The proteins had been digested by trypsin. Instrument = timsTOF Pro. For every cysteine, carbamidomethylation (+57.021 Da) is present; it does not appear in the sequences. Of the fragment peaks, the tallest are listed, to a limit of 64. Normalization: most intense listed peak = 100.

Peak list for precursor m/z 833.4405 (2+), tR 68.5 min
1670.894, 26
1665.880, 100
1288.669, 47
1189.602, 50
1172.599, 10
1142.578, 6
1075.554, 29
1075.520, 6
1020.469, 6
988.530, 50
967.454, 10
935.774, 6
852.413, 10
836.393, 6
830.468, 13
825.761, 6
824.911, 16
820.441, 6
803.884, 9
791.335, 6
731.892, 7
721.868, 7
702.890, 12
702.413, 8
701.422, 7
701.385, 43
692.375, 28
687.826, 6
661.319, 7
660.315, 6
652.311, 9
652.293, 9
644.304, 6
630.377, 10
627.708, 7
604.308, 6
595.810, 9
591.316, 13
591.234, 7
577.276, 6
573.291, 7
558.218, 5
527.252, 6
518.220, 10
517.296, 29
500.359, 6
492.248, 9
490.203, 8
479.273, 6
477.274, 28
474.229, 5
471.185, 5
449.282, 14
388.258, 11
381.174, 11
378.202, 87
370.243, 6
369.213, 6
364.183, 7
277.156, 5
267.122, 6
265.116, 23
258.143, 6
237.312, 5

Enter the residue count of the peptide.
16 residues in total.

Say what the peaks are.
b3 (378.202) | y12 (1189.602) | y10 (988.530) | y13 (1288.669) | y14++ (701.385) | y5 (517.296) | y11 (1075.554) | b4 (477.274) | y14-H2O++ (692.375) | b2 (265.116) | precursor-NH3++ (824.911) | b5 (591.316) | y8 (830.468) | y4 (388.258) | y12-NH3 (1172.599) | y6 (630.377) | b6-NH3 (661.319) | y7 (701.422) | y4-H2O (370.243) | internal YL (277.156)

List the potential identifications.
TYLVNSGTEAIEGALK (very strong)

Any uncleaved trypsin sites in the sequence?
None were missed.